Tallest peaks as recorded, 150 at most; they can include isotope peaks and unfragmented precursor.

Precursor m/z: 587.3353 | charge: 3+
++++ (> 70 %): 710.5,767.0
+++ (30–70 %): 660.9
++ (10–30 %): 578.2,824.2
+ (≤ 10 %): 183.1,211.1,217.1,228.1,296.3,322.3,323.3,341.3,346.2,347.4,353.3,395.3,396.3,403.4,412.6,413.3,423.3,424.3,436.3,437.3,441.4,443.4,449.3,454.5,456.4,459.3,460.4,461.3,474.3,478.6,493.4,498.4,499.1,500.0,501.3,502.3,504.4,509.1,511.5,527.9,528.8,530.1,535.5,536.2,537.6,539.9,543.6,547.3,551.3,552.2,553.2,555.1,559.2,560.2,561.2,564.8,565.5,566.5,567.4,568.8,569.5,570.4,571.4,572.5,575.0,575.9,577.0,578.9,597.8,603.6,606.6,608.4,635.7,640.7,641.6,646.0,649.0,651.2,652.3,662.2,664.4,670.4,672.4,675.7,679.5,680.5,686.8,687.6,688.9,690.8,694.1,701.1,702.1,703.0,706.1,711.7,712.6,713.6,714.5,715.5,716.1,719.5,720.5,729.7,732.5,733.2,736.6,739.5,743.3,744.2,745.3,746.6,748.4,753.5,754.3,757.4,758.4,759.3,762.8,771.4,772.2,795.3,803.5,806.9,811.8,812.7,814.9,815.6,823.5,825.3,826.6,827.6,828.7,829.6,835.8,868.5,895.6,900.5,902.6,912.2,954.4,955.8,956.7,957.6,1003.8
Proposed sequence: LNIVNQGLLDPEK[+8.0142]YK[+8.0142], confident
Monoisotopic mass: 1758.9851 Da
Mass error: -0.6 ppm
Protein: UPF0435 protein SAV1880 (SAV1880, Q99T01)
Position in protein: 16-30
Organism: Staphylococcus aureus
Precursor neutral mass: 1758.984 Da
Annotation: 767.0 y13(2+); 710.5 y12(2+); 660.9 y11(2+); 824.2 y14(2+); 228.1 b2; 803.5 b14(2+); 423.3 b4-NH3; 511.5 y8(2+); 739.5 b7; 211.1 b2-NH3; 424.3 b4-NH3 M+1

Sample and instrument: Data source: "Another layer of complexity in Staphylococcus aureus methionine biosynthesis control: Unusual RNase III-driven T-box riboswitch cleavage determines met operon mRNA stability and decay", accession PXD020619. The sample was sourced from Staphylococcus aureus subsp. aureus str. Newman. The digesting enzyme was trypsin. Fragmentation: CID. Fragment tolerance: 0.5 m/z.